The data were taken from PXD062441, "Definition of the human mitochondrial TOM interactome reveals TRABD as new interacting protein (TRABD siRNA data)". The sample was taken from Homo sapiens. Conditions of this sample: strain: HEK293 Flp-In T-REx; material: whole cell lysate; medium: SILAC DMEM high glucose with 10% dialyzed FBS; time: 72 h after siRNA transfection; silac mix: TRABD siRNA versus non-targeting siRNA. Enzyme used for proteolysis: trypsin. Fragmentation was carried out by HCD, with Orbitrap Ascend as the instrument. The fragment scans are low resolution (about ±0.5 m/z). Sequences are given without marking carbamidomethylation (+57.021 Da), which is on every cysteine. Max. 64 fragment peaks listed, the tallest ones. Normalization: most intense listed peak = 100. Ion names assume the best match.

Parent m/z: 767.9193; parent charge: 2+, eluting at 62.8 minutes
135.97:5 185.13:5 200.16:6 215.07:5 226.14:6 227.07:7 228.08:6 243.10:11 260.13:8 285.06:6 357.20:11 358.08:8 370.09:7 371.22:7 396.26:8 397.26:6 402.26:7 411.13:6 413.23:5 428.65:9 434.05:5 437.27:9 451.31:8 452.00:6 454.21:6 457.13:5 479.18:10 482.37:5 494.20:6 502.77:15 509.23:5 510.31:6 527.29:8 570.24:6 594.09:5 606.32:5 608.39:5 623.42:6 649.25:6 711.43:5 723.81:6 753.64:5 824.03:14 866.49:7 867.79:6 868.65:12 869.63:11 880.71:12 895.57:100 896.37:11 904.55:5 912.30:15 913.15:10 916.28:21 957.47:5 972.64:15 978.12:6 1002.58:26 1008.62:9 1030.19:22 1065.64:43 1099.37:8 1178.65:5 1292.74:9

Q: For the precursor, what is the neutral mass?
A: It is 1533.824 Da, since (m/z − 1.00728) × 2 gives that value.

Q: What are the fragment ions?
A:
185.13 → y_1+
226.14 → b_2-NH3+
243.10 → b_2+
357.20 → b_3+
509.23 → b_5-H2O+
510.31 → b_5-NH3+
527.29 → b_5+
623.42 → b_6-NH3+
711.43 → y_12++
866.49 → b_8+
895.57 → y_7+
1008.62 → y_8+
1065.64 → y_9+
1178.65 → y_10+
1292.74 → y_11+

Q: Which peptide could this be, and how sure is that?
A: LENLGIPEEELLR(+10)
Assignment confidence: 99%